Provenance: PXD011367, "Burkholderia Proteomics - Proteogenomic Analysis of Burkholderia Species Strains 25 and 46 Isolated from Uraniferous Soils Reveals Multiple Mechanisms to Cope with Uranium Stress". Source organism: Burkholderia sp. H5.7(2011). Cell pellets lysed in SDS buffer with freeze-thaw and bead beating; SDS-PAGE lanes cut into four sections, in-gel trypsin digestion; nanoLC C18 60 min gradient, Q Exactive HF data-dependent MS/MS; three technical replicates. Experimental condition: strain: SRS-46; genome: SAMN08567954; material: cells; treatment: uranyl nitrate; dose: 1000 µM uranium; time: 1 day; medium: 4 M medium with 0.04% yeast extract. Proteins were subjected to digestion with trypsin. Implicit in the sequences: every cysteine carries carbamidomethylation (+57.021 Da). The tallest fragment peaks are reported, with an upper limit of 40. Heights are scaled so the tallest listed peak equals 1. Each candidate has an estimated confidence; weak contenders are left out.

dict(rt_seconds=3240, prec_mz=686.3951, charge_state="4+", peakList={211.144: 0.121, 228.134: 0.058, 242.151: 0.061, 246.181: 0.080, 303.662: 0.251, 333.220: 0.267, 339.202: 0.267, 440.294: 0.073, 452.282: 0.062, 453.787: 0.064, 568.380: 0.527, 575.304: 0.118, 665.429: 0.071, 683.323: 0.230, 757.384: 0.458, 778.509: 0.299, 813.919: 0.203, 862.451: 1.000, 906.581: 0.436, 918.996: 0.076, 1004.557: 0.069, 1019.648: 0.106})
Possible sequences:
1) LKGVAVPIQIPIGAEDHFQGVVDLVK, high
Monoisotopic mass: 2741.5480 Da; Explained intensity: 87%; Order taken from the database: L1-V6, G13-L24, V25-K26
Marked peaks: internal PI at 211.144; internal GVA at 228.134; internal IQ at 242.151; y2 at 246.181; b7 2+ at 333.220; internal PIQ at 339.202; b5-NH3 at 452.282; b9 2+ at 453.787; b6 at 568.380; y16 3+ at 575.304; b7 at 665.429; y14 2+ at 757.384; b8 at 778.509; y15 2+ at 813.919; y16 2+ at 862.451; b9 at 906.581; y17 2+ at 918.996; b10 at 1019.648